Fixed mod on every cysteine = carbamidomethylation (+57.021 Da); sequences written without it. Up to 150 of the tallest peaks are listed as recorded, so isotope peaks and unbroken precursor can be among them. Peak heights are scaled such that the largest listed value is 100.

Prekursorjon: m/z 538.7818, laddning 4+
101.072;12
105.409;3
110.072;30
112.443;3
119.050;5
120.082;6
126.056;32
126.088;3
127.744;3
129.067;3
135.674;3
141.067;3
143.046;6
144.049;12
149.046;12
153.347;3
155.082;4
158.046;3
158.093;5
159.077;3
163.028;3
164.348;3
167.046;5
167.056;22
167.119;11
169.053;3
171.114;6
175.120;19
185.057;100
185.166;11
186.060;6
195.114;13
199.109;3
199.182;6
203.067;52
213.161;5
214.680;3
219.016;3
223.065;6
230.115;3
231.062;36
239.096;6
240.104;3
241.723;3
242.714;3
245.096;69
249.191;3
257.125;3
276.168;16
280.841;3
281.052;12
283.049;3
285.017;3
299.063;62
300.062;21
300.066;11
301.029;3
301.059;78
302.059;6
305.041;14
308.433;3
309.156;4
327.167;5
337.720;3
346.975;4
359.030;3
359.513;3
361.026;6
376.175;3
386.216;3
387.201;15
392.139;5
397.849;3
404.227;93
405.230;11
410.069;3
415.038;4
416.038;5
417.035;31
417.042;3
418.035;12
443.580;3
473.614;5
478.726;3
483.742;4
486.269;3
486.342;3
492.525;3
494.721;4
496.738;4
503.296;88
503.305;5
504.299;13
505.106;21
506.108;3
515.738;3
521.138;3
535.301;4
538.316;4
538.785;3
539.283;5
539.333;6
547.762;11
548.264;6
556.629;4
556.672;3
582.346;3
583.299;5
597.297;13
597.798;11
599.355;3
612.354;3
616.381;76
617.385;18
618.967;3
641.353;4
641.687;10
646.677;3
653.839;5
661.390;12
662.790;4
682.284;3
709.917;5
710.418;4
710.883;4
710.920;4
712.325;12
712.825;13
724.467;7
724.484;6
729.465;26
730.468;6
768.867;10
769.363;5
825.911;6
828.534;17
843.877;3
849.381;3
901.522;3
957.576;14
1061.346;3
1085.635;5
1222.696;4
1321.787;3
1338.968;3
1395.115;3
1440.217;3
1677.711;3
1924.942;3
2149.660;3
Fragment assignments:
m/z 175.120: y1
m/z 276.168: y2
m/z 404.227: y3
m/z 503.296: y4
m/z 616.381: y5
m/z 729.465: y6
m/z 828.534: y7
m/z 957.576: y8
m/z 1085.635: y9
m/z 1222.696: y10
m/z 641.353: y16 3+
m/z 231.062: b2
m/z 662.790: b11 2+
m/z 712.325: b12 2+
m/z 768.867: b13 2+
m/z 158.093: y1-NH3
m/z 386.216: y3-H2O
m/z 387.201: y3-NH3
m/z 486.269: y4-NH3
m/z 599.355: y5-NH3
m/z 203.067: a2
m/z 309.156: int(PTQ-H2O)
m/z 327.167: int(PTQ)
m/z 101.072: imm(Q)
m/z 110.072: imm(H)
m/z 405.230: y3 isotope
m/z 504.299: y4 isotope
m/z 617.385: y5 isotope
m/z 712.825: b12 2+ isotope
m/z 730.468: y6 isotope
m/z 769.363: b13 2+ isotope
Best candidate: DDPTQVHHHQEVILVQTR
Estimated confidence: near certain
Calculated monoisotopic mass: 2151.0821 Da | Mass error: +7.4 ppm | Species: Homo sapiens | Residues whose order the peaks leave open: P3-H8

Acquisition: Material from Homo sapiens was analysed. Sample conditions: strain: U2OS; material: cells; method: Q Exactive HF; fraction: F6. Fragmentation was done with HCD.